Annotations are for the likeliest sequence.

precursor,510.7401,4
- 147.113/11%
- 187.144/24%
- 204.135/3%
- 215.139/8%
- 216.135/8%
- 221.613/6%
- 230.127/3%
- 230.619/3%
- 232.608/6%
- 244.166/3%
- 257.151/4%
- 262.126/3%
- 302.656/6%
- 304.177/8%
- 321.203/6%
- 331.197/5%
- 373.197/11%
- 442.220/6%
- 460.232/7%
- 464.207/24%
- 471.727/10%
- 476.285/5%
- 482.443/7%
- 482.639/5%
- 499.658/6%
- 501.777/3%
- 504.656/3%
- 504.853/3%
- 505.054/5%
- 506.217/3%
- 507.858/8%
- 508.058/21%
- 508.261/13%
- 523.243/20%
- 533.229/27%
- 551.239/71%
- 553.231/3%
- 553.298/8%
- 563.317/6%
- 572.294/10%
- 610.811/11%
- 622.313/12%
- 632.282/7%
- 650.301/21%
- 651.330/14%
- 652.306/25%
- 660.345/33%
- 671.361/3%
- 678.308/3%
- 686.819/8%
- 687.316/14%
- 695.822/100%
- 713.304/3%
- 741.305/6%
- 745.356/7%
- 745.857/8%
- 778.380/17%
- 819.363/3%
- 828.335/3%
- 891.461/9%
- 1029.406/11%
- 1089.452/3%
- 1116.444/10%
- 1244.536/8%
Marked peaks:
147.113  y1 +K
476.285  y4 +NSK
563.317  y5 +S
572.294  y10 2+
652.306  y11 2+ +C(+57.02)
695.822  y12 2+ +S
745.356  y13 2+ +V
304.177  b2 +RF
464.207  b3 +C(+57.02)
232.608  b3 2+
551.239  b4 +S
650.301  b5 +V
686.819  y12-H2O 2+
687.316  y12-NH3 2+
533.229  b4-H2O
523.243  a4
622.313  a5
216.135  int(SK)
745.857  y13 2+ 13C
First choice: RFC(+57.02)SVSC(+57.02)SRSYSSNSKK [0.99]
Mods: carbamidomethylation on C3 and carbamidomethylation on C7
Precursor mass error: +0.0 ppm
Matched intensity: 54%
Measured neutral mass: 2038.931 Da
Residues whose order the peaks leave open: R1-F2, S8-S12, N14-K16

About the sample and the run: Organism: Homo sapiens. Conditions of this sample: strain: U2OS; treatment: untreated; time: 0 h; extract: His10-SUMO-2 conjugate purification (denaturing). The digesting enzyme was trypsin. These are HCD spectra.